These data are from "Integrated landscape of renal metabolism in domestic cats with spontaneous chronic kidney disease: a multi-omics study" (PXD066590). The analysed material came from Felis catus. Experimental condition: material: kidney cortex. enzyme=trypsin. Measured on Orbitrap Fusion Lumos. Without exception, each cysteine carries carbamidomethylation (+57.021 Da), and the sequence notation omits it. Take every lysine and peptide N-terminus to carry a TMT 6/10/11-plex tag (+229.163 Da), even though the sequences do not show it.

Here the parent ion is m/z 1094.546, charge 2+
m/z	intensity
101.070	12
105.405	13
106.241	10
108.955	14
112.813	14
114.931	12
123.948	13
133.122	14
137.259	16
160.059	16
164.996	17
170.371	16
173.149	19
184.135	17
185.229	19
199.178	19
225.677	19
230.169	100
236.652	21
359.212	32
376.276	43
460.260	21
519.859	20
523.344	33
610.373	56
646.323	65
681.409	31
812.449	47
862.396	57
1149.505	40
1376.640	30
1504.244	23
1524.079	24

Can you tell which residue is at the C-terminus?
K (lysine).

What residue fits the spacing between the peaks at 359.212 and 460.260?
Gap of 101.048 observed, consistent with residue mass 101.048 for threonine (T).

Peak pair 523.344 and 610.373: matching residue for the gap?
The step is 87.029; serine (S) has residue mass 87.032 and matches it.

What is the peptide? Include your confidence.
#1 ETADTDTADQVMASFK - 99%

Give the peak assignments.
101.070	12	imm. Q
105.405	13	?
106.241	10	?
108.955	14	?
112.813	14	?
114.931	12	?
123.948	13	?
133.122	14	?
137.259	16	?
160.059	16	?
164.996	17	?
170.371	16	?
173.149	19	?
184.135	17	?
185.229	19	?
199.178	19	?
225.677	19	?
230.169	100	whole tag
236.652	21	?
359.212	32	b(1)
376.276	43	y(1)
460.260	21	b(2)
519.859	20	?
523.344	33	y(2)
610.373	56	y(3)
646.323	65	b(4)
681.409	31	y(4)
812.449	47	y(5)
862.396	57	b(6)
1149.505	40	b(9)
1376.640	30	b(11)
1504.244	23	?
1524.079	24	?

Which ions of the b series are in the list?
b1, b2, b4, b6, b9 and b11.

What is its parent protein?
Actinin alpha 1 (ACTN1, A0ABI8ADT8), residues 850 to 865.

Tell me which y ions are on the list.
y1, y2, y3, y4 and y5.

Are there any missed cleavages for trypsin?
No site was missed.